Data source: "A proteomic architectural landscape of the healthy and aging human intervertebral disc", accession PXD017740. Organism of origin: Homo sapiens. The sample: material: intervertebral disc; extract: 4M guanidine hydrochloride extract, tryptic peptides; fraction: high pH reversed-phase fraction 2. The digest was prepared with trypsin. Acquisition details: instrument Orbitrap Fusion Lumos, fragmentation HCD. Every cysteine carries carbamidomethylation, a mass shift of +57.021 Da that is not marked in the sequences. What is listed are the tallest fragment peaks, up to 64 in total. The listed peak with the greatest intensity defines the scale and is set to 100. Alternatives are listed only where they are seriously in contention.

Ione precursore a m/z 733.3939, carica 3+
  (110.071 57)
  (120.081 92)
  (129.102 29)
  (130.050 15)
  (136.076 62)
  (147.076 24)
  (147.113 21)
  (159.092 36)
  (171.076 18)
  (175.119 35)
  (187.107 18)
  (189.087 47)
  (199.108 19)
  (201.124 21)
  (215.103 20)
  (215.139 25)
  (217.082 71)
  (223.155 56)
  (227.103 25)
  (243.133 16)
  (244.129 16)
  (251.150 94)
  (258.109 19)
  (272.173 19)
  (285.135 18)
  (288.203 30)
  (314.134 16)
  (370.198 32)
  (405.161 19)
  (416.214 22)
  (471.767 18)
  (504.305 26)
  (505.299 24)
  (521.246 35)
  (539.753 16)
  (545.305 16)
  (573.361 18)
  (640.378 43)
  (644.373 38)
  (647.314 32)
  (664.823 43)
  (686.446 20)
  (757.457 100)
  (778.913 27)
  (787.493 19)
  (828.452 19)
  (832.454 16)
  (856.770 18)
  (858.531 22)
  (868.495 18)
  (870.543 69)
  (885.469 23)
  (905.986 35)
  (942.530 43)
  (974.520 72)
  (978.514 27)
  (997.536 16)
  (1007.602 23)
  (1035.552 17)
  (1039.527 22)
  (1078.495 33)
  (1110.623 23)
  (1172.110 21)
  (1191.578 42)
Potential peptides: {"HLHFVDVDDLHIIVQELR": "firm"}
Formula: C100H156N28O28
Monoisotopic mass: 2197.1644 Da
Explained intensity: 51%
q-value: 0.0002
Source protein: von Willebrand factor A domain-containing protein 1 (VWA1, Q6PCB0)
Position in protein: 189-206
Species: Homo sapiens
Neutral mass: 2197.160 Da
Ions assigned: 110.071 imm. H | 120.081 imm. F | 175.119 y1 | 187.107 internal-VD-CO | 215.103 internal-VD | 215.139 internal-EL-CO | 223.155 a2 | 243.133 internal-EL | 251.150 b2 | 258.109 internal-QE | 285.135 internal-HF | 288.203 y2 | 370.198 b3-H2O | 504.305 y8 2+ | 539.753 b9 2+ | 545.305 y4 | 644.373 y5 | 664.823 b11 2+ | 757.457 y6 | 832.454 y14 2+ | 870.543 y7 | 905.986 y15 2+ | 974.520 y16 2+ | 1007.602 y8 | 1078.495 b9 | 1191.578 b10